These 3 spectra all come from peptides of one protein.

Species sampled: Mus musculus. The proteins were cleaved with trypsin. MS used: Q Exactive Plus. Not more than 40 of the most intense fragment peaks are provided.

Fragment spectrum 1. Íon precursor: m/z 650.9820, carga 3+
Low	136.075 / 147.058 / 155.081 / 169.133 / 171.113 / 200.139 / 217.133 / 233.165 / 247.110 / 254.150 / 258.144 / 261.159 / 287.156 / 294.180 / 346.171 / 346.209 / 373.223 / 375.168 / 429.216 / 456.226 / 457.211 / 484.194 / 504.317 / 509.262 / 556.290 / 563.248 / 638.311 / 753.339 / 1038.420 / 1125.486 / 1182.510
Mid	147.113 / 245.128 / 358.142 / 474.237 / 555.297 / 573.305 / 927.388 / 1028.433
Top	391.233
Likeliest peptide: QVM[Oxidation]VVPVGPTC[Propionamide]DEYAQK
Estimated confidence: 90%
Competing matches: none
Peak assignments: {"imm Y": 136.075, "y1": 147.113, "GP internal": 155.081, "a2": 200.139, "VM[Oxidation] internal": 247.110, "PVG internal": 254.150, "y2-NH3": 258.144, "y3": 346.209, "b3-NH3": 358.142, "b3": 375.168, "b4-H2O": 456.226, "b4-NH3": 457.211, "b4": 474.237, "b5-H2O": 555.297, "y9²⁺": 563.248, "b5": 573.305, "y5": 638.311, "y6": 753.339, "y7": 927.388, "y8": 1028.433, "y9": 1125.486, "y10": 1182.510}

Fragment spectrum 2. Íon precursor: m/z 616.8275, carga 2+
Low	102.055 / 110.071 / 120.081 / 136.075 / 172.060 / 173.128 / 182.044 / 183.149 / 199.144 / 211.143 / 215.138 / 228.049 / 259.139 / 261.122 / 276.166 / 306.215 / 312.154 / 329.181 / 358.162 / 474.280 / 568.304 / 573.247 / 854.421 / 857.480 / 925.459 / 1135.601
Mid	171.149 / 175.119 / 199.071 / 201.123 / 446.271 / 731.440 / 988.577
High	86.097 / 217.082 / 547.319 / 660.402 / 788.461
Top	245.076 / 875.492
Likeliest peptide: N[Deamidated]ELSGALTGLTR
Estimated confidence: 90%
Competing matches: none
Peak assignments: {"imm L/I": 86.097, "imm E": 102.055, "LS-CO internal": 173.128, "y1": 175.119, "LS internal": 201.123, "LT internal": 215.138, "a2": 217.082, "b2-NH3": 228.049, "b2": 245.076, "y2-NH3": 259.139, "y2": 276.166, "LSGA internal": 329.181, "b3": 358.162, "y4": 446.271, "y5": 547.319, "b6": 573.247, "y6": 660.402, "y7": 731.440, "y8": 788.461, "y9-H2O": 857.480, "y9": 875.492, "y10": 988.577}

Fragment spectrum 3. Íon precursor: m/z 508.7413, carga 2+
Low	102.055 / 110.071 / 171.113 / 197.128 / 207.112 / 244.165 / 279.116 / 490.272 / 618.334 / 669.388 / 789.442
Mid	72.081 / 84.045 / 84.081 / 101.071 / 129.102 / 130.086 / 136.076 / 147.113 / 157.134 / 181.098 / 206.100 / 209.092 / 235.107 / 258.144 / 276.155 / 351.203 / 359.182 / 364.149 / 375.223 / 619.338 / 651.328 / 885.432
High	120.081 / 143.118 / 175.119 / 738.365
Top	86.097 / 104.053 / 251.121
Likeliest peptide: MFSFEVEK
Estimated confidence: 99%
Competing matches: none
Peak assignments: {"imm V": 72.081, "imm E-H2O": 84.045, "imm K-NH3": 84.081, "imm E": 102.055, "imm M": 104.053, "imm F": 120.081, "y1-H2O": 129.102, "y1-NH3": 130.086, "y1": 147.113, "FS-CO internal": 207.112, "FS internal": 235.107, "a2": 251.121, "y2-H2O": 258.144, "y2": 276.155, "b2": 279.116, "SFE internal": 364.149, "y3": 375.223, "y5": 651.328, "y6": 738.365, "y7": 885.432}

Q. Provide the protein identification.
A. Threonine--tRNA ligase 1, cytoplasmic (Tars1, Q9D0R2).

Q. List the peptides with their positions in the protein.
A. MFSFEVEK (395-402), NELSGALTGLTR (442-453), QVMVVPVGPTCDEYAQK (619-635).

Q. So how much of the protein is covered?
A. 5% of the protein: 37 of 722 residues.